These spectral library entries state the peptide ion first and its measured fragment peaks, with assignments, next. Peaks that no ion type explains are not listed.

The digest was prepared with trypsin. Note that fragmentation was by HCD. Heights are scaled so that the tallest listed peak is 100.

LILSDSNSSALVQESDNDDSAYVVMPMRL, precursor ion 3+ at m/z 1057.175
1712.752|10% y15+
1625.729|6% y14+
1457.750|3% b14+
1396.654|5% y12+
1328.703|4% b13+
1281.631|8% y11+
1200.645|16% b12+
1183.626|5% b12-NH3+
1182.632|4% b12-H2O+
1166.606|8% y10+
1101.576|14% b11+
1084.563|6% b11-H2O+ isotope
1083.562|5% b11-H2O+
1079.572|10% y9+
1008.535|24% y8+
988.493|12% b10+
970.482|10% b10-H2O+
845.473|31% y7+
830.423|3% b8+
746.404|47% y6+
743.391|5% b7+
647.336|73% y5+
630.309|3% y5-NH3+
516.296|100% y4+
499.269|4% y4-NH3+
357.176|5% internal-VQE
288.203|5% y2+
258.108|5% internal-QE
228.134|4% internal-VQ
227.175|10% b2+
213.159|4% internal-LV
199.180|9% a2+
185.164|4% internal-LV-CO
Certainty: 0.99

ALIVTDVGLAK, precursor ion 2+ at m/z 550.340
802.466|42% y8+
703.398|38% y7+
602.351|6% y6+
487.324|9% y5+
388.255|7% y4+
298.212|12% b3+
244.166|7% y5++
185.128|84% b2+
157.134|100% a2+
147.113|5% y1+
129.102|6% y1-H2O+
Certainty: 0.99

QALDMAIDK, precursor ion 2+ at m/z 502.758
876.448|11% y8+
840.391|16% b8-H2O+
805.411|45% y7+
725.365|12% b7-H2O+
692.327|85% y6+
612.280|46% b6-H2O+
577.301|50% y5+
541.243|14% b5-H2O+
493.752|100% p-H2O++
446.261|37% y4+
431.195|16% internal-ALDM
411.187|32% b4-NH3+
410.203|19% b4-H2O+
375.223|25% y3+
318.112|16% internal-DMA
296.160|11% b3-NH3+
262.139|64% y2+
244.129|10% y2-H2O+
229.118|15% internal-LD
201.123|8% internal-LD-CO
200.103|14% b2+
182.092|14% b2-H2O+
172.108|19% a2+
147.113|35% y1+
130.086|11% y1-NH3+
129.102|32% y1-H2O+
101.071|12% a1+
Certainty: 0.99